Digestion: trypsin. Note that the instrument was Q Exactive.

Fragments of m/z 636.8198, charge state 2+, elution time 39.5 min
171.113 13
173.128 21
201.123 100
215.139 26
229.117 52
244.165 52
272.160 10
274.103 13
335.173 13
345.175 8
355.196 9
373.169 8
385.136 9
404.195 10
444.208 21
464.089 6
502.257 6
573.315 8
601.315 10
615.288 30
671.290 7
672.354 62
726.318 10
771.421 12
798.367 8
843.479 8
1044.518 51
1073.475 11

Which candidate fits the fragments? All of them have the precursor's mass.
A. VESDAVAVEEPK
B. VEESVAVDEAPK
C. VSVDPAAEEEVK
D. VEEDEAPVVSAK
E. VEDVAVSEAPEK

It is A, VESDAVAVEEPK.

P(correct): 99%
Marked peaks: 171.113 [int AV]; 201.123 [a2]; 229.117 [b2]; 244.165 [y2]; 274.103 [int SDA]; 355.196 [y3-H2O]; 373.169 [int SDAV]; 601.315 [y5]; 672.354 [y6]; 771.421 [y7]; 1044.518 [y10]